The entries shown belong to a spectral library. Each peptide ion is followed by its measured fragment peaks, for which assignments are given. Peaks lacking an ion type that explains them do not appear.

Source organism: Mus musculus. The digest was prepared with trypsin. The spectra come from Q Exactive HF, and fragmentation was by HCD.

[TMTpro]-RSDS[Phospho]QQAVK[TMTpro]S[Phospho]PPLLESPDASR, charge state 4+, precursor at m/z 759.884
333.1884:100 <y3>
1181.6184:88 <y11>
332.1913:69 <b3²⁺>
632.3011:58 <y6>
366.7021:47 <b4-H3PO4²⁺>
874.4288:32 <y8>
494.7612:28 <b6-H3PO4²⁺>
545.2687:27 <y5>
175.1193:27 <y1>
1084.5652:27 <y10>
530.2799:25 <b7-H3PO4²⁺>
663.3759:25 <b3>
430.7316:19 <b5-H3PO4²⁺>
305.2148:16 <tag ion>
987.5128:14 <y9>
591.3130:14 <y11²⁺>
579.8141:14 <b8-H3PO4²⁺>
543.7497:13 <b6²⁺>
1250.6384:11 <y12-H3PO4>
743.3339:11 <y7-H2O>
1163.6090:9 <y11-H2O>
448.2156:9 <y4>
1158.6201:8 <b8-H3PO4>
213.0874:8 <PD internal>
315.1780:8 <y3-H2O>
732.3965:8 <b4-H3PO4>
308.1972:7 <PPL internal>
841.9749:7 <y13-H3PO4²⁺>
550.3243:7 <PPLLE internal>
158.0927:7 <y1-NH3>
579.2697:6 <b7²⁺>
528.2410:6 <y5-NH3>
Conf.: 0.99